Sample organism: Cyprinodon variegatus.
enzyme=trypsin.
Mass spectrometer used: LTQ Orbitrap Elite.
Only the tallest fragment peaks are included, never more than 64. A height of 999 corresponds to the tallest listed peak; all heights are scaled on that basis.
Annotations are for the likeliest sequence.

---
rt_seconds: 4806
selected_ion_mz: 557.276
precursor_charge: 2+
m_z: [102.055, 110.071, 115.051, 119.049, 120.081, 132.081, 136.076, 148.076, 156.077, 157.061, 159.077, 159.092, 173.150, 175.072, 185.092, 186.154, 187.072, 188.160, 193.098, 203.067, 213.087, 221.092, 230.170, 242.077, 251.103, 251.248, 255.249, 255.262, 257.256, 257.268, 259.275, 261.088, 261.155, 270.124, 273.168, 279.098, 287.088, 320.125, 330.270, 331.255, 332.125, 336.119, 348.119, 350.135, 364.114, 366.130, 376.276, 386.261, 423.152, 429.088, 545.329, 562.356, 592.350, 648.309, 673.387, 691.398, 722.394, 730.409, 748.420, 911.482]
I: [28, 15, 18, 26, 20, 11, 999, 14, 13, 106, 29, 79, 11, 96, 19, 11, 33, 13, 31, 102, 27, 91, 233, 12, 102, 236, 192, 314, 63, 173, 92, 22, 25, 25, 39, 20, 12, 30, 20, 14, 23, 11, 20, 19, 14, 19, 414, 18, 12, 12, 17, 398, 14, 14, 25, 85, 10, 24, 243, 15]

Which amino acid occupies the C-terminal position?
Residue: lysine (K).

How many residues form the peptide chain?
The peptide is 7 residues long.

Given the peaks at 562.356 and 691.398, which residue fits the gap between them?
Observed difference: 129.042. Matching residue: glutamate (E). Residue mass: 129.043.

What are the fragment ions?
y1 +K(+229.16)	376.28
y2 +W	562.36
y3 +E	691.40
y4 +G	748.42
y5 +Y	911.48
b2 +SD	203.07
b3 +Y	366.13
b4 +G	423.15
y2-NH3	545.33
y3-H2O	673.39
y4-H2O	730.41
b3-H2O	348.12
a2	175.07
internal GE-CO	159.08
internal GE	187.07
internal YG-CO	193.10
internal YG	221.09
internal DY-CO	251.10
internal DY	279.10
internal YGE-H2O	332.13
internal DYG	336.12
internal YGE	350.14
Imm-E	102.06
Imm-Y	136.08
Imm-W	159.09
cleaved tag	230.17

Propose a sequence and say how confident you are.
1. SDYGEWK(+229.16)	0.98